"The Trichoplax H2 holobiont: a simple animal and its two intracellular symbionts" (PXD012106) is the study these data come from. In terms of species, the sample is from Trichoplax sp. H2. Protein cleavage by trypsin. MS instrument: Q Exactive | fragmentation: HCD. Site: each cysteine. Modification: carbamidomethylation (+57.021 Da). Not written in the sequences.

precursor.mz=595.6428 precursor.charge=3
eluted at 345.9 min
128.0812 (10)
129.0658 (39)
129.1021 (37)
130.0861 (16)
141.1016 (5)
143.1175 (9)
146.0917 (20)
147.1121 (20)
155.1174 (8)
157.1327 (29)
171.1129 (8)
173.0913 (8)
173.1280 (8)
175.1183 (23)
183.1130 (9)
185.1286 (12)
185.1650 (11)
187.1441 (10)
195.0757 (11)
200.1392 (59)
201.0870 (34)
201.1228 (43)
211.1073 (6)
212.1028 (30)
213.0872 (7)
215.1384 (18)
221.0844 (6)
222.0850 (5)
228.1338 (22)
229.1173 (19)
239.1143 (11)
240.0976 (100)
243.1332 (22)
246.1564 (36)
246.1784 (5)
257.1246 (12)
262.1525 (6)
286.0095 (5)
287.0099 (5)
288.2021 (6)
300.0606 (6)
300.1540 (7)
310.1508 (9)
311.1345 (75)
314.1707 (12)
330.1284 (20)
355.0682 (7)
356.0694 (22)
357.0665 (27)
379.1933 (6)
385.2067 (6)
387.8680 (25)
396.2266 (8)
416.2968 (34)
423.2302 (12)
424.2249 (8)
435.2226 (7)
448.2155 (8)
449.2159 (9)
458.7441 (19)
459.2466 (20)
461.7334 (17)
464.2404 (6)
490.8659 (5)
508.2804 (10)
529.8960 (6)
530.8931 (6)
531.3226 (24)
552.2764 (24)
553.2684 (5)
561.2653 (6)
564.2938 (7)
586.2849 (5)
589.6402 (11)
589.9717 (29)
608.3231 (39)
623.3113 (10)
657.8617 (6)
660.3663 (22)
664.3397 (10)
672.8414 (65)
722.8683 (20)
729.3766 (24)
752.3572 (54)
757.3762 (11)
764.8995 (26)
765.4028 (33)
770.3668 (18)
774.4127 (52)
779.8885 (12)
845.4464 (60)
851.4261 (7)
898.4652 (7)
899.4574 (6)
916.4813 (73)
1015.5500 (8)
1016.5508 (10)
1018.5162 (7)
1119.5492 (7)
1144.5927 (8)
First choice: QQALEAEVAANEDRIK 99%
Theoretical neutral mass: 1783.9064 Da
Precursor error: +0.1 ppm
Matched intensity: 71%
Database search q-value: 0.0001
Protein: SH3 domain-containing protein (TRIADDRAFT_59818, B3S6I6)
Location: 1538-1553
Measured neutral mass: 1783.907 Da
Order taken from the database: R14-I15
Fragment ions: y1-H2O = 129.1021; y1-NH3 = 130.0861; VA-CO internal = 143.1175; y1 = 147.1121; AL-CO internal = 157.1327; VA internal = 171.1129; EA-CO internal = 173.0913; AL internal = 185.1286; y3-NH3++ = 200.1392; EA internal = 201.0870; EV-CO internal = 201.1228; EV-H2O internal = 211.1073; LE-CO internal = 215.1384; EV internal = 229.1173; b2-H2O = 239.1143; b2-NH3 = 240.0976; LE internal = 243.1332; b2 = 257.1246; AEV internal = 300.1540; b3-H2O = 310.1508; b3-NH3 = 311.1345; ALE internal = 314.1707; EAE internal = 330.1284; y6-NH3++ = 379.1933; ALEA internal = 385.2067; y3 = 416.2968; y7++ = 423.2302; y8++ = 458.7441; y8++ isotope = 459.2466; y9++ = 508.2804; y4 = 531.3226; b5-H2O = 552.2764; y10-NH3++ = 564.2938; prec-H2O+++ = 589.6402; prec-NH3+++ = 589.9717; y11++ = 608.3231; b6-H2O = 623.3113; y5 = 660.3663; y12++ = 672.8414; y13++ = 729.3766; b7-H2O = 752.3572; y6-NH3 = 757.3762; y14++ = 764.8995; y14++ isotope = 765.4028; b7 = 770.3668; y6 = 774.4127; y7 = 845.4464; b8-H2O = 851.4261; y8-H2O = 898.4652; y8-NH3 = 899.4574; y8 = 916.4813; y9 = 1015.5500; y9 isotope = 1016.5508; y10 = 1144.5927